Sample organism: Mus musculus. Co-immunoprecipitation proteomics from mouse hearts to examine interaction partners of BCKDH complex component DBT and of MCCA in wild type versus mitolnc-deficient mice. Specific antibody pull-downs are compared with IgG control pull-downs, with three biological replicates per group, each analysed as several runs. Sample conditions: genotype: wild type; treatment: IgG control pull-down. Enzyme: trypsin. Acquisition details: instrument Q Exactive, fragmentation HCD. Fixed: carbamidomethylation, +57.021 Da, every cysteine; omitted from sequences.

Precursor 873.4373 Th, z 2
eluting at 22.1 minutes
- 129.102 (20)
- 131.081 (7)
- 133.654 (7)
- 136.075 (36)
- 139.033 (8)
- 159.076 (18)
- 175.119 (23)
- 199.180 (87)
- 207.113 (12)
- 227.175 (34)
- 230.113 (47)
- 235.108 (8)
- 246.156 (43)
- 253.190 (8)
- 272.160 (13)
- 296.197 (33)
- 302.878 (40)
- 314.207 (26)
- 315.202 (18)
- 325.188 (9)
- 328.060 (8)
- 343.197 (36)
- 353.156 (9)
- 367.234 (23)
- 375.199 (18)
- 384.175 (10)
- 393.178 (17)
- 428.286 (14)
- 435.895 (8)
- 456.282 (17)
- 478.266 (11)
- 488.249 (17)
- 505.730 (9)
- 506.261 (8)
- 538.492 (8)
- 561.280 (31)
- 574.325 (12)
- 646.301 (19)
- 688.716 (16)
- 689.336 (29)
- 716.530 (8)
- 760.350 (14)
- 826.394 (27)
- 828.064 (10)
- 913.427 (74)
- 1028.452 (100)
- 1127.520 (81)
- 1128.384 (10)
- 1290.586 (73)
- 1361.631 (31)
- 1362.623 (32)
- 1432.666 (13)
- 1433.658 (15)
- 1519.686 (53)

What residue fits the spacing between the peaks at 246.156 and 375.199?
Taking the difference yields 129.043, in agreement with glutamate (E), residue mass 129.043.

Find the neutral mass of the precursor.
Neutral mass: 1744.860 Da; formula: (m/z − 1.00728) × 2.

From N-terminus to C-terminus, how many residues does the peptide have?
15 residues.

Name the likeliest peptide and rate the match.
{"LLSAAYVDSHQWEAR": "99%"}

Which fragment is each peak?
175.119 = y1+; 246.156 = y2+; 375.199 = y3+; 561.280 = y4+; 689.336 = y5+; 826.394 = y6+; 913.427 = y7+; 1028.452 = y8+; 1127.520 = y9+; 1290.586 = y10+; 1361.631 = y11+; 1432.666 = y12+; 1519.686 = y13+; 760.350 = y13++; 227.175 = b2+; 314.207 = b3+; 456.282 = b5+; 505.730 = y8-H2O++; 296.197 = b3-H2O+; 367.234 = b4-H2O+; 199.180 = a2+; 428.286 = a5+; 131.081 = int. SA-CO; 159.076 = int. SA; 207.113 = int. AY-CO; 230.113 = int. SAA; 235.108 = int. AY; 272.160 = int. LSA; 343.197 = int. LSAA; 353.156 = int. SHQ; 393.178 = int. SAAY; 136.075 = immonium Y; 1362.623 = y11+ isotope; 1433.658 = y12+ isotope

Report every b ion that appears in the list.
b2, b3 and b5.

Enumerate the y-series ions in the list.
y1, y2, y3, y4, y5, y6, y7, y8, y9, y10, y11, y12 and y13.

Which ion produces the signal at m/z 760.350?
The identity of the m/z 760.350 peak is y13++: the last 13 residues (SAAYVDSHQWEAR), charge 2+.

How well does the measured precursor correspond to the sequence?
Calculated m/z 873.4339 implies an error of +3.9 ppm.